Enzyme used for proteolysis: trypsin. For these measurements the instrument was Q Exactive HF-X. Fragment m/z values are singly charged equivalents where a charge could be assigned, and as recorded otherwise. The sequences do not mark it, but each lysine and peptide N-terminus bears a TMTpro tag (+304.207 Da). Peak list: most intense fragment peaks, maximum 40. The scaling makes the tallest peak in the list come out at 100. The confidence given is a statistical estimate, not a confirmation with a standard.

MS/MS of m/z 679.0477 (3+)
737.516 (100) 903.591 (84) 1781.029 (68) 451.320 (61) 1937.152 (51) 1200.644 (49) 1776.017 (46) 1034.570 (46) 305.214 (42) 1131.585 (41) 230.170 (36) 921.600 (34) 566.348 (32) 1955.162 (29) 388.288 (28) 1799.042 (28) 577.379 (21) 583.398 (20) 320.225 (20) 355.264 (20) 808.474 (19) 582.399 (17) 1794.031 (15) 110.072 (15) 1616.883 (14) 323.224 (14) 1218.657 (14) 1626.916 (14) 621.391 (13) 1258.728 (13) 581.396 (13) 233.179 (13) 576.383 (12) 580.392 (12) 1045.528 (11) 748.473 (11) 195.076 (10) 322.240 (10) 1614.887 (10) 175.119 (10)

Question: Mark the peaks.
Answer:
- y1, 451.320
- y2, 566.348
- y4, 808.474
- y6, 1034.570
- b1, 737.516
- y8-H3PO4, 1200.644
- b3-H3PO4, 903.591
- b6-H3PO4, 1258.728
- cleaved tag, 305.214

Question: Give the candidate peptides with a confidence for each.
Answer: KPS[Phospho]PEELDK
Assignment confidence: confident
Next best: -

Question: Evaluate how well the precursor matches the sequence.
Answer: By calculation the m/z is 679.0479, which means an error of -0.4 ppm.